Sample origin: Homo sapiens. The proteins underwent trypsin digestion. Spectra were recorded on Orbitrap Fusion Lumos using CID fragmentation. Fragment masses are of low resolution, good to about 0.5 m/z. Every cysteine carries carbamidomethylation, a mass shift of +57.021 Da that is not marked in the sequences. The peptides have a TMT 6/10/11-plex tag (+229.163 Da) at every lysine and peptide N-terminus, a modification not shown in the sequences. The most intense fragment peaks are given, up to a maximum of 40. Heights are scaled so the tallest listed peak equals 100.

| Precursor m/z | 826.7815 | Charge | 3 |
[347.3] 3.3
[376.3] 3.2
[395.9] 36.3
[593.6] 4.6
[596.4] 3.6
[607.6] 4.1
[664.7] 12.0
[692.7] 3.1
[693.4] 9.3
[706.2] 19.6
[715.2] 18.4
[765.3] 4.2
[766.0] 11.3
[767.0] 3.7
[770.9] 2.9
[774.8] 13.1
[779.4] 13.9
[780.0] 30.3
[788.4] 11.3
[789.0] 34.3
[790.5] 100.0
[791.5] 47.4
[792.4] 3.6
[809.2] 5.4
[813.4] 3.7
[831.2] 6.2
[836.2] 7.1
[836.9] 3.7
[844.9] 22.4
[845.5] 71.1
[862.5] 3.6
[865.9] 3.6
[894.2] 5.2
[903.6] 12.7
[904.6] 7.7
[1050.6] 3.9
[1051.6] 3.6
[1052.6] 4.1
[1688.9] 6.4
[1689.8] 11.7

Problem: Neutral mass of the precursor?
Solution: It is 2477.323 Da, since (m/z − 1.00728) × 3 gives that value.

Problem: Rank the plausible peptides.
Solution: GHPDLIM(ox)GFNTFLPPGYK
Confidence: 99%
Could also be: -

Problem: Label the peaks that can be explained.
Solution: y4 2+ (347.3), y1 (376.3), y5 2+ (395.9), y3 (596.4), b9 2+ (607.6), b10 2+ (664.7), y4 (693.4), b11-H2O 2+ or b11-NH3 2+ (706.2), b11 2+ (715.2), b12-H2O 2+ (779.4), b12 2+ (788.4), y5 (790.5), y5 13C (791.5), y12 2+ (809.2), b13 2+ (844.9), b6 (862.5), y13 2+ (865.9), y6 (903.6), y6 13C (904.6), y7 (1050.6), b13 (1688.9)

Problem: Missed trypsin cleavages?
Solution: None present.